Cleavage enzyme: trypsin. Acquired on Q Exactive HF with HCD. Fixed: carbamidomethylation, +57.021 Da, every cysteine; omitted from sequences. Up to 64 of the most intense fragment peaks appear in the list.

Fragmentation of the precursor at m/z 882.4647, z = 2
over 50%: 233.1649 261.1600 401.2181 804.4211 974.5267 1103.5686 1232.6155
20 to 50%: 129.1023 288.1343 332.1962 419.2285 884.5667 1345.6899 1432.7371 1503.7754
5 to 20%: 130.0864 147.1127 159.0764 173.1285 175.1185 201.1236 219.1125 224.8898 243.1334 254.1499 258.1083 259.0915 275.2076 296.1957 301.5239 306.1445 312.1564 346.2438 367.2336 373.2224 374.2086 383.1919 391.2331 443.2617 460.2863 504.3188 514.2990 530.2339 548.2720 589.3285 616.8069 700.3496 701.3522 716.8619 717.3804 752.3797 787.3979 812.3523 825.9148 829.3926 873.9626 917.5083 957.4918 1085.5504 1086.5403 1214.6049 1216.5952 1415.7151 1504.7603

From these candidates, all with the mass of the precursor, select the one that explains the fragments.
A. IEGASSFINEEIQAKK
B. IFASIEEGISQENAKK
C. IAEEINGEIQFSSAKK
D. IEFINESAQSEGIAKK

Final answer: B, IFASIEEGISQENAKK. Ion types: b and y; matched: 5 for A, 21 for B, 4 for C and 5 for D.

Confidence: 99%
Annotated peaks:
| m/z | ion |
|---|---|
| 147.1127 | y1 |
| 275.2076 | y2 |
| 346.2438 | y3 |
| 460.2863 | y4 |
| 589.3285 | y5 |
| 717.3804 | y6 |
| 804.4211 | y7 |
| 917.5083 | y8 |
| 974.5267 | y9 |
| 1103.5686 | y10 |
| 1232.6155 | y11 |
| 616.8069 | y11^2 |
| 1345.6899 | y12 |
| 1432.7371 | y13 |
| 716.8619 | y13^2 |
| 1503.7754 | y14 |
| 752.3797 | y14^2 |
| 825.9148 | y15^2 |
| 261.1600 | b2 |
| 332.1962 | b3 |
| 419.2285 | b4 |
| 129.1023 | y1-18 |
| 130.0864 | y1-17 |
| 443.2617 | y4-17 |
| 787.3979 | y7-17 |
| 957.4918 | y9-17 |
| 1085.5504 | y10-18 |
| 1086.5403 | y10-17 |
| 1214.6049 | y11-18 |
| 1415.7151 | y13-17 |
| 401.2181 | b4-18 |
| 514.2990 | b5-18 |
| 233.1649 | a2 |
| 391.2331 | a4 |
| 159.0764 | internal-AS |
| 173.1285 | internal-SI-28 |
| 201.1236 | internal-SI |
| 219.1125 | internal-FA |
| 243.1334 | internal-IE |
| 258.1083 | internal-QE |
| 259.0915 | internal-EE |
| 288.1343 | internal-FAS-18 |
| 306.1445 | internal-FAS |